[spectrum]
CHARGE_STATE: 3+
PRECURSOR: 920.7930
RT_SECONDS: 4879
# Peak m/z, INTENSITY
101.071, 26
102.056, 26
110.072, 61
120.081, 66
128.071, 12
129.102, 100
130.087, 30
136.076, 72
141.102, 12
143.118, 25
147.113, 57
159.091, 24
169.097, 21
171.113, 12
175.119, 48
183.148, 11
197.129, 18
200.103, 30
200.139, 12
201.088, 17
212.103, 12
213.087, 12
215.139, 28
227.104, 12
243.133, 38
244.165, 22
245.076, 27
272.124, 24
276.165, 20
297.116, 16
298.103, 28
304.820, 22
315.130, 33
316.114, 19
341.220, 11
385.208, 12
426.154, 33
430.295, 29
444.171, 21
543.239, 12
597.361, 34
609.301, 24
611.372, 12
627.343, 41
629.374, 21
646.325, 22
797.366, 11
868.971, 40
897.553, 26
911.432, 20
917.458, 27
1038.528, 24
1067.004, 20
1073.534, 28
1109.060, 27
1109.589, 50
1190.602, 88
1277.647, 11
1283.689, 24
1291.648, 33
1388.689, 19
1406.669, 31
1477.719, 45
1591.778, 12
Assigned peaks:
175.119,y1
276.165,y2
1190.602,y11
1291.648,y12
646.325,y12²⁺
1406.669,y13
1477.719,y14
1073.534,y20²⁺
1109.060,y21²⁺
245.076,b2
316.114,b3
444.171,b4
543.239,b5
298.103,b3-H2O
426.154,b4-H2O
102.056,a1
272.124,internal-AAE
315.130,internal-DAQ
385.208,internal-AAEI
101.071,immonium Q
Matches:
1) EDAQVAAEILEIADTPSGDKTSLETR isolated at M+1 (fairly high)
Modified residues: none
Matched intensity: 34%
Cleavages seen: 11 of 25
Protein match: Annexin A6 (ANXA6, P08133)
Protein positions: 521-546
Organism: Homo sapiens
Measured neutral mass: 2759.357 Da (M+1 peak)

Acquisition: Organism: Homo sapiens. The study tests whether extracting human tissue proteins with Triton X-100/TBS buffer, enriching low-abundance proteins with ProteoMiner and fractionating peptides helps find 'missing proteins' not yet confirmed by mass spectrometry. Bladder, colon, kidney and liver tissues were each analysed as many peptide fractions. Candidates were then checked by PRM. The sample: material: liver tissue; method: LC-MS/MS, Q Exactive HF. Peptides were generated by digestion with trypsin. The spectra were recorded with HCD fragmentation.